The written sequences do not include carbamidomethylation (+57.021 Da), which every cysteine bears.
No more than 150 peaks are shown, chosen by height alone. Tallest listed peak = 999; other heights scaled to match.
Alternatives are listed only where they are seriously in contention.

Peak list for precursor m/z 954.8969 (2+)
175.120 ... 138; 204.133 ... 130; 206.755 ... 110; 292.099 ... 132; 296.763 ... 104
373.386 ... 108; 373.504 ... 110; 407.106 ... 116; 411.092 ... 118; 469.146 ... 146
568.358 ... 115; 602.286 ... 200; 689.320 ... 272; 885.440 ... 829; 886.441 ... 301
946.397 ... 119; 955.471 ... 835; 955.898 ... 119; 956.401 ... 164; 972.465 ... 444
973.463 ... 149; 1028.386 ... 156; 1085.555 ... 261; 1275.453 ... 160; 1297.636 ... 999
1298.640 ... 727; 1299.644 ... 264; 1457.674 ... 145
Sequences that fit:
* SGM(ox)CCPDLSPVSGPGTDR (99%)
Modified residues: oxidation on M3
Formula: C74H121N23O30S3
Error: -1.0 ppm
Explained intensity: 67%
Bond coverage: 9 of 17
From protein: 5,6-dihydroxyindole-2-carboxylic acid oxidase (TYRP1, P17643)
Position in protein: 38-55
Precursor neutral mass: 1907.779 Da
Explained peaks:
m/z 175.120: y1
m/z 602.286: y6
m/z 689.320: y7
m/z 885.440: y9
m/z 972.465: y10
m/z 1085.555: y11
m/z 1297.636: y13
m/z 1457.674: y14
m/z 292.099: b3
m/z 946.397: prec-NH3++
m/z 886.441: y9 isotope
m/z 973.463: y10 isotope
m/z 1298.640: y13 isotope
m/z 1299.644: y13 2nd isotope

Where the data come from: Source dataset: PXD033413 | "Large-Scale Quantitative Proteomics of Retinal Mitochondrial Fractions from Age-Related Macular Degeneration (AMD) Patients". Material from Homo sapiens was analysed. Recorded for this sample: material: retinal pigment epithelium, organelle-enriched fraction; clinical group: no AMD (Minnesota Grading System stage 1). Proteins were proteolysed with trypsin. Instrument for these spectra: Orbitrap Fusion Lumos.